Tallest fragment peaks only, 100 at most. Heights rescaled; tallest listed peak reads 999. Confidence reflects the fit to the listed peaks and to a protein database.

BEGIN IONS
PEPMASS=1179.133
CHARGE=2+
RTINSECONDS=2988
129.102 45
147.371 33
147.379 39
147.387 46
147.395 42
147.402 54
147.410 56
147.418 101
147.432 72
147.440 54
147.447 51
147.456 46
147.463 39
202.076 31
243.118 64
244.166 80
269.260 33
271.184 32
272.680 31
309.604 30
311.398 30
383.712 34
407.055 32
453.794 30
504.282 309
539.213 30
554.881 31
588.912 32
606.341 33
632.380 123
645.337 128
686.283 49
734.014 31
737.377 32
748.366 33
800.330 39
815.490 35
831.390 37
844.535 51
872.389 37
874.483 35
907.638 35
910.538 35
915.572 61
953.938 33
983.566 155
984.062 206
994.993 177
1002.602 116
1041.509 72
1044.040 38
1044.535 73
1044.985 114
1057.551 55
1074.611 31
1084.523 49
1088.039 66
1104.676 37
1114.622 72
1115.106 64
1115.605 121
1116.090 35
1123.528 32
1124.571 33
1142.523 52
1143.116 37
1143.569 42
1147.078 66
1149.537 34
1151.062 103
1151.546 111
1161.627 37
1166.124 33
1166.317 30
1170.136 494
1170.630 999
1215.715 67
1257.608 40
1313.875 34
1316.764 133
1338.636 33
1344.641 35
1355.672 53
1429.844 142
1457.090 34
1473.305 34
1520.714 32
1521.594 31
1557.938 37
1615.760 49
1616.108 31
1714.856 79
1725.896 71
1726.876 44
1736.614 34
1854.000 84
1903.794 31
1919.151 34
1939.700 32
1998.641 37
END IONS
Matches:
- EFDFFNKITNVSAVIKPYPK, probability 99%
Mods: none; Chemical formula: C113H169N25O30; Monoisotopic mass: 2356.2467 Da; Stretches of unproven order: F2-D3, N10-V11, V14-I15, P17-Y18, P19-K20
Peak assignments: 129.102: y1-H2O; 244.166: y2; 504.282: y4; 539.213: b4; 632.380: y5; 686.283: b5; 748.366: b13-H2O^2; 800.330: b6; 844.535: y7; 915.572: y8; 983.566: y17^2; 984.062: y17^2 isotope; 1002.602: y9; 1041.509: b8; 1057.551: b18^2; 1114.622: y19^2; 1170.136: prec-H2O^2; 1170.630: prec-NH3^2; 1215.715: y11; 1316.764: y12; 1338.636: b11-NH3; 1355.672: b11; 1429.844: y13; 1557.938: y14; 1725.896: b15; 1854.000: b16

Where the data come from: Frag. method: HCD. No biological sample was used; the peptides were synthesised.